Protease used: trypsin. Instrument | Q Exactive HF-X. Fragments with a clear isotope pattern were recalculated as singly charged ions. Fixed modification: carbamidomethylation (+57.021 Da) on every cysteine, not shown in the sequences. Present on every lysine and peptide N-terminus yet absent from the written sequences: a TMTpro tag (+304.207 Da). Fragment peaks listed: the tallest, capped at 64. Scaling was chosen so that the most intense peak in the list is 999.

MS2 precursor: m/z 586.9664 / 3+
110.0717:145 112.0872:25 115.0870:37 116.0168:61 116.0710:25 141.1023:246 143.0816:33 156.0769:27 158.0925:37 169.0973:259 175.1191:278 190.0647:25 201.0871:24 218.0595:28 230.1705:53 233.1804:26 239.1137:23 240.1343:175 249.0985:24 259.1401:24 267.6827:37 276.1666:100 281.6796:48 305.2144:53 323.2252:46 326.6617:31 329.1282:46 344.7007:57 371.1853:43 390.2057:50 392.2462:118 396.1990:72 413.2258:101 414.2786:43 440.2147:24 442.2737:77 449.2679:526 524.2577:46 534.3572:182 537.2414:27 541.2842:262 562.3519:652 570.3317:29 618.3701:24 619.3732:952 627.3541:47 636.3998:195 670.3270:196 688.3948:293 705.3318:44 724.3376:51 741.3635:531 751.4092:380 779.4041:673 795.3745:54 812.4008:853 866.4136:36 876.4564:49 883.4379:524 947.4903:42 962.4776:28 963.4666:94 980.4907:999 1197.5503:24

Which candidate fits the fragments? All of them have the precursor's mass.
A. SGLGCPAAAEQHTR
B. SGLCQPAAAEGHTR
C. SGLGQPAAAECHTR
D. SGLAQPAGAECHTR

A; SGLGCPAAAEQHTR. Matched b and y fragment ions: 18 for A, 12 for B, 8 for C and 7 for D.

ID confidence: 0.99
Ions assigned: imm. H 110.07 | imm. R-NH3 112.09 | internal AA-CO 115.09 | internal PA-CO 141.10 | internal AA 143.08 | y1-NH3 158.09 | internal PA 169.10 | y1 175.12 | internal GC-CO 190.06 | internal AE 201.09 | internal GC 218.06 | internal HT 239.11 | internal PAA 240.13 | y2-NH3 259.14 | y2 276.17 | intact tag 305.21 | y5-H2O^2 326.66 | internal CPA 329.13 | y6^2 371.19 | b1 392.25 | y3-NH3 396.20 | y3 413.23 | internal PAAAE 440.21 | b2 449.27 | y4-NH3 524.26 | a3 534.36 | y4 541.28 | b3 562.35 | b4 619.37 | y5 670.33 | y6-NH3 724.34 | y6 741.36 | a5 751.41 | b5 779.40 | y7-NH3 795.37 | y7 812.40 | y8-NH3 866.41 | b6 876.46 | y8 883.44 | b7 947.49 | y9-H2O 962.48 | y9-NH3 963.47 | y9 980.49 | y11 1197.55